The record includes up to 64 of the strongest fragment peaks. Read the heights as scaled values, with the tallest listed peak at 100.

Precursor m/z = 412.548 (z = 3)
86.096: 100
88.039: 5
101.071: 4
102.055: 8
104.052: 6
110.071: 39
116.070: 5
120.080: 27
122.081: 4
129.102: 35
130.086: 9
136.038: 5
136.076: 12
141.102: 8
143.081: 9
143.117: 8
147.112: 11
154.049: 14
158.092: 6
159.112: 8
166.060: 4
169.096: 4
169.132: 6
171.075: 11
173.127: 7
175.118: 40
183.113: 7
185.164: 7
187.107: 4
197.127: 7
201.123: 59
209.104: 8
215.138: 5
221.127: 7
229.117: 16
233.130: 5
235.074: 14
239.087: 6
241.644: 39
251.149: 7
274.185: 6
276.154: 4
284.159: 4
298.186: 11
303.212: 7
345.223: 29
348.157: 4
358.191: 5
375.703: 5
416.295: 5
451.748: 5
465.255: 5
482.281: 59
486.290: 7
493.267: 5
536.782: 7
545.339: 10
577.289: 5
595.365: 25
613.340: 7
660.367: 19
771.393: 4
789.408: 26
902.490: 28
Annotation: y1 175.118, y2 303.212, y3 416.295, y4 545.339, y5 660.367, y6 789.408, y7 902.490, y7 2+ 451.748, b2 187.107, y1-NH3 158.092, y6-H2O 771.393, b2-H2O 169.096, a2 159.112, int(SM(+15.99)L) 348.157, imm L/I 86.096, imm D 88.039, imm E 102.055, imm M 104.052
Call: VSM(+15.99)LEDEIKR
Probability: 99%
Mods: oxidation on M3
Calculated mass: 1234.6227 Da
Intensity explained: 33%
Bonds covered: 8 of 9
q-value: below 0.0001
Protein's organism: Mytilus edulis
Observed mass: 1234.622 Da
Stretches of unproven order: V1-S2

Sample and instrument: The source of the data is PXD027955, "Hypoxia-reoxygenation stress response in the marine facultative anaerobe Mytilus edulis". This one is from Mytilus edulis. Digestion protease: trypsin. Acquisition was done on Q Exactive.